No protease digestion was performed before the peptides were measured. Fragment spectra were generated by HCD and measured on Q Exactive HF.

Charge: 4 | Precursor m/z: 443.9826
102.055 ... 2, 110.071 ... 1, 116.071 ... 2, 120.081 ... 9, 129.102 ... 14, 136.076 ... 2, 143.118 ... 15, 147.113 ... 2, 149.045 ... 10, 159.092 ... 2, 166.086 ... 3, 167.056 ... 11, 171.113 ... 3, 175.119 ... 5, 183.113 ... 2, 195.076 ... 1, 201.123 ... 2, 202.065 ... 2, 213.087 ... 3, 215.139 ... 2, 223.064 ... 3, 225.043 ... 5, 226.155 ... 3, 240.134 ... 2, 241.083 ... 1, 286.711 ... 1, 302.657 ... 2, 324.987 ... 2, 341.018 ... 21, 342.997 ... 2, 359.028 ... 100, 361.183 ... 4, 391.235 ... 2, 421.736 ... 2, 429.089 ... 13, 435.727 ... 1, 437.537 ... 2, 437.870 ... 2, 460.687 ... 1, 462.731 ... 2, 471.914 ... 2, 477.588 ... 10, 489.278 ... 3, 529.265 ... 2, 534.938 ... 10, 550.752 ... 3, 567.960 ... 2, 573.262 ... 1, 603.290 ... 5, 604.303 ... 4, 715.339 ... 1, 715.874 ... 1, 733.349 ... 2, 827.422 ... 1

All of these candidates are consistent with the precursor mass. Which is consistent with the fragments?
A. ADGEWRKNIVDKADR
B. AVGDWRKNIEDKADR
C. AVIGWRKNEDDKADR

Answer: B
Tally of matched b and y ions: 6 for A, 11 for B and 8 for C.

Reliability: 0.99
Peak assignments:
- 143.118: a2
- 534.938: y13(3+)
- 477.588: y11(3+)
- 175.119: y1
- 604.303: y5
- 361.183: y3
- 171.113: b2
- 489.278: y4
- 733.349: y6
- 567.960: y14(3+)
- 102.055: imm E
- 302.657: y5(2+)
- 159.092: imm W
- 715.874: y11(2+)
- 715.339: y6-18